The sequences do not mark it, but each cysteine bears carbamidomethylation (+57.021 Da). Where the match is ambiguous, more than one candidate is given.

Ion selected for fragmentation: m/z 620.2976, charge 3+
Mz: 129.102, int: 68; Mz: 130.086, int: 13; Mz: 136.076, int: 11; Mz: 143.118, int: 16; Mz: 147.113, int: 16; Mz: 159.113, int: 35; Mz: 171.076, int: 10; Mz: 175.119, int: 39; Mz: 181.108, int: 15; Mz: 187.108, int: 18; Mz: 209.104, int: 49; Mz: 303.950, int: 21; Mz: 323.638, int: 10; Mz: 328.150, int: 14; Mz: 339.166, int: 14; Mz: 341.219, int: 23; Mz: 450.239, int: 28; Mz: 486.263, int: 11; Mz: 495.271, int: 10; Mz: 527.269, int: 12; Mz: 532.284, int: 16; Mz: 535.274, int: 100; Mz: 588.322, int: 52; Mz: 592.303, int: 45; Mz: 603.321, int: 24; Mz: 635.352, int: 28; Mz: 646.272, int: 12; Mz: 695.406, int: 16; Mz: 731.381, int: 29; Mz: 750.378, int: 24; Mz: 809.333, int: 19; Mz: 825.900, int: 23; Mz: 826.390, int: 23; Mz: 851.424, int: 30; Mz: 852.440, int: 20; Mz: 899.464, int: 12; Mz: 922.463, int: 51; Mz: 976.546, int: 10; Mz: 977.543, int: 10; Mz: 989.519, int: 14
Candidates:
#1 HAHGDQYKATDFVVDR (prob. 99%)
PTMs: none
Formula: C81H119N25O26
Calculated mass: 1857.8758 Da
Matched intensity: 33%
Organism: Mus musculus
Observed mass: 1857.871 Da
Order taken from the database: H1-A2, H3-Q6, F12-D15
Ion assignments:
Y immonium: 136.076
y1+: 175.119
a2+: 181.108
b2+: 209.104
b6++: 323.638
b3-H2O+: 328.150
y5+: 635.352
b6+: 646.272
y6+: 750.378
b7+: 809.333
y14++: 825.900
y7+: 851.424
y8+: 922.463

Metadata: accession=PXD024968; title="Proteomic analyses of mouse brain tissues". The sample material stems from Mus musculus. Proteins were digested with trypsin. The instrument was Q Exactive HF, and the fragmentation method was HCD.